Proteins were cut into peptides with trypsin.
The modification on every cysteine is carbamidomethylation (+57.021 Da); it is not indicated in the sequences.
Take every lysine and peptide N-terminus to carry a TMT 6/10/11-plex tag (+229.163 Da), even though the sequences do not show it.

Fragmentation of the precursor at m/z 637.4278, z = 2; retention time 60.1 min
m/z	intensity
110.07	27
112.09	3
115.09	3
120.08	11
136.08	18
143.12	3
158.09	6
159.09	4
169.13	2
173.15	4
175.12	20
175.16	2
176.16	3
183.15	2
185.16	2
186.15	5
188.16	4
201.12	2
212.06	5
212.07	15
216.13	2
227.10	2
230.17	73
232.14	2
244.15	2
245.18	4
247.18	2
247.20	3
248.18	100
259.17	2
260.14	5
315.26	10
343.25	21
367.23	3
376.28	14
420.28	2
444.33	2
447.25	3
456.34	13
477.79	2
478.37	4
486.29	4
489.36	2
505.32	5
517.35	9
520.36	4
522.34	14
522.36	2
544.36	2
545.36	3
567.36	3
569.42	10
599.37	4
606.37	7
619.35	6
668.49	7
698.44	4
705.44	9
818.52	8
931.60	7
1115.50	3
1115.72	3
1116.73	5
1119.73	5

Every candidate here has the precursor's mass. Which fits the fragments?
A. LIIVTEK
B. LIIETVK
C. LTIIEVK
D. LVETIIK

A
The number of matched b and y ions is 10 for A, 7 for B, 3 for C and 4 for D.

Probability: 99%
Peak assignments:
| m/z | ion |
|---|---|
| 230.17 | intact tag |
| 315.26 | a(1) |
| 343.25 | b(1) |
| 376.28 | y(1) |
| 456.34 | b(2) |
| 505.32 | y(2) |
| 569.42 | b(3) |
| 606.37 | y(3) |
| 668.49 | b(4) |
| 705.44 | y(4) |
| 818.52 | y(5) |
| 931.60 | y(6) |